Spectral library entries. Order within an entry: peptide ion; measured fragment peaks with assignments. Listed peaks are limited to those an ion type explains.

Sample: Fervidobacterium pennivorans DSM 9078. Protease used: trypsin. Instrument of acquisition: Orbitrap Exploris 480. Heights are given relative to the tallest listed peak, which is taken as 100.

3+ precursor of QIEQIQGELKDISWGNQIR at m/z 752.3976
159.092 ... 24 imm(W)
175.119 ... 38 y1
214.155 ... 73 a2
225.123 ... 19 b2-NH3
242.150 ... 28 b2
353.182 ... 18 b3-H2O
354.165 ... 18 b3-NH3
371.192 ... 20 b3
481.238 ... 13 b4-H2O
482.223 ... 23 b4-NH3
587.326 ... 49 y5
594.330 ... 13 b5-H2O
595.314 ... 27 b5-NH3
632.830 ... 22 b11-H2O++
656.364 ... 15 y11-H2O++
746.393 ... 20 precursor-H2O+++
758.398 ... 18 y13++
773.404 ... 47 y6
813.424 ... 15 y14-H2O++
813.918 ... 30 y14-NH3++
822.424 ... 15 y14++
860.436 ... 100 y7
878.973 ... 23 y15++
908.447 ... 22 b8-H2O
934.489 ... 15 y16-NH3++
973.521 ... 40 y8
1007.521 ... 29 y17++
1021.527 ... 13 b9-H2O
1088.547 ... 71 y9
1216.641 ... 23 y10
1329.719 ... 13 y11
1515.795 ... 17 y13
Reliability: near certain, 99%

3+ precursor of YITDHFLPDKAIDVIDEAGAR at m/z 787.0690
120.081 ... 15 imm(F)
136.075 ... 54 imm(Y)
157.133 ... 9 int(AI-CO)
175.119 ... 16 y1
185.128 ... 7 int(AI)
249.160 ... 58 a2
277.155 ... 18 b2
341.179 ... 20 int(PDK)
354.140 ... 8 int(TDH)
374.214 ... 17 y4
501.206 ... 12 int(TDHF)
503.256 ... 29 y5
618.283 ... 44 y6
642.326 ... 16 b11-H2O++
651.330 ... 21 b11++
731.367 ... 65 y7
735.383 ... 11 y14++
749.360 ... 7 a6
765.384 ... 11 b13++
777.353 ... 29 b6
791.922 ... 7 y15++
830.435 ... 44 y8
862.443 ... 9 a7
890.440 ... 64 b7
933.987 ... 7 y17++
945.463 ... 100 y9
1042.031 ... 13 y19++
1058.545 ... 47 y10
1102.522 ... 17 b9
1129.584 ... 30 y11
1469.760 ... 19 y14
Reliability: near certain, 99%

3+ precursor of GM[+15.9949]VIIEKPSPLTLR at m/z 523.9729
141.066 ... 18 b2-CH4SO
175.119 ... 19 y1
205.064 ... 54 b2
240.134 ... 34 b3-CH4SO
304.133 ... 14 b3
353.220 ... 7 b4-CH4SO
447.278 ... 8 y8-H2O++
456.286 ... 11 y8++
599.387 ... 24 y5
633.894 ... 14 y11++
686.425 ... 8 y6
748.438 ... 7 y13-NH3++
783.474 ... 100 y7
911.562 ... 14 y8
1040.616 ... 15 y9
Reliability: near certain, 99%

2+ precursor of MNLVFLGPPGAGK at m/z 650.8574
120.081 ... 76 imm(F)
127.087 ... 5 int(GP-CO)
129.102 ... 49 y1-H2O
130.086 ... 14 y1-NH3
147.113 ... 31 y1
155.081 ... 6 int(GP)
185.165 ... 7 int(LV-CO)
186.123 ... 6 y2-H2O
200.140 ... 6 int(NL-CO)
204.134 ... 5 y2
213.159 ... 4 int(LV)
218.095 ... 4 a2
228.134 ... 8 int(NL)
229.065 ... 8 b2-NH3
246.090 ... 100 b2
283.139 ... 5 int(PGAG)
327.203 ... 6 int(NLV)
359.174 ... 56 b3
380.193 ... 8 int(PPGAG)
429.244 ... 17 y5
458.243 ... 6 b4
526.298 ... 55 y6
583.319 ... 66 y7
696.402 ... 25 y8
843.471 ... 55 y9
942.536 ... 22 y10
1055.632 ... 6 y11
Reliability: near certain, 99%